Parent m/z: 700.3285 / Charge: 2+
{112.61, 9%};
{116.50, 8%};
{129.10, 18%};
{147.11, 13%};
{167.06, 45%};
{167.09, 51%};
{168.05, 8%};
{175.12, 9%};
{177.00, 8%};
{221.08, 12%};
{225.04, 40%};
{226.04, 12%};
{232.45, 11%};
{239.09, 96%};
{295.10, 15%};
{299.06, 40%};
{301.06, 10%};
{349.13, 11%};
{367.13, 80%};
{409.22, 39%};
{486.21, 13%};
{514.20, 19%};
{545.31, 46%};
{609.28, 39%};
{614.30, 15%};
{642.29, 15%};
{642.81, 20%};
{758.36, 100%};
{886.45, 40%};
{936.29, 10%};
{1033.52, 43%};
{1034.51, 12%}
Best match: DGH(cam)FKPHDFSR (0.70) / another sequence or form (0.30)
Precursor neutral mass: 1398.642 Da
Ion assignments:
175.12	y1
349.13	b3-H2O
367.13	b3
409.22	y3
486.21	a4
514.20	b4
614.30	y9^2
642.29	b5
642.81	y10^2
758.36	y6
886.45	y7
1033.52	y8

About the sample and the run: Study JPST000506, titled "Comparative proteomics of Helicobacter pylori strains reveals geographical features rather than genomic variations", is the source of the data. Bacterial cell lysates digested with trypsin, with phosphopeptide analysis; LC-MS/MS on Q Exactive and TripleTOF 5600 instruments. Conditions of this sample: organism: Helicobacter pylori. The digesting enzyme was trypsin.